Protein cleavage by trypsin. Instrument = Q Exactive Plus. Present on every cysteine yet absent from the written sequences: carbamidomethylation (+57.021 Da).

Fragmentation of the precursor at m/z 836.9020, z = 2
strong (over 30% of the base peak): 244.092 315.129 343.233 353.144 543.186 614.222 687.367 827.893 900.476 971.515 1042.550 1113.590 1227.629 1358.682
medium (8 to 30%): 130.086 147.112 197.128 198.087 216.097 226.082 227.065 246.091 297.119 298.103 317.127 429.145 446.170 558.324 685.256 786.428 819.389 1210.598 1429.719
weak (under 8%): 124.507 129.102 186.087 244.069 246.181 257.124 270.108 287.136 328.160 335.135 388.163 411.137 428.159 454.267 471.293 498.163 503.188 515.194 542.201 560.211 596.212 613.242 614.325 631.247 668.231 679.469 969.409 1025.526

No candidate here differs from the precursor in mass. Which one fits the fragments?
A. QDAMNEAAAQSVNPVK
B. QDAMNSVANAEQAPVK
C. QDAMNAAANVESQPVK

Choice C, QDAMNAAANVESQPVK. How many b and y ions match? 12 for A, 12 for B and 20 for C.

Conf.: 99%
Marked peaks: 129.102 [y1-H2O], 130.086 [y1-NH3], 147.112 [y1], 186.087 [internal NA], 197.128 [internal PV], 216.097 [a2], 226.082 [b2-H2O], 227.065 [b2-NH3], 244.092 [b2], 246.091 [internal MN], 246.181 [y2], 257.124 [internal NAA], 287.136 [a3], 297.119 [b3-H2O], 298.103 [b3-NH3], 315.129 [b3], 317.127 [internal AMN], 328.160 [internal NAAA], 343.233 [y3], 388.163 [internal AMNA], 428.159 [b4-H2O], 429.145 [b4-NH3], 446.170 [b4], 454.267 [y4-NH3], 471.293 [y4], 542.201 [b5-H2O], 543.186 [b5-NH3], 558.324 [y5], 560.211 [b5], 613.242 [b6-H2O], 614.222 [b6-NH3], 614.325 [y12^2], 631.247 [b6], 685.256 [b7-NH3], 687.367 [y6], 786.428 [y7], 827.893 [precursor-H2O^2], 900.476 [y8], 969.409 [b10-NH3], 971.515 [y9], 1025.526 [y10-NH3], 1042.550 [y10], 1113.590 [y11], 1210.598 [y12-NH3], 1227.629 [y12], 1358.682 [y13], 1429.719 [y14]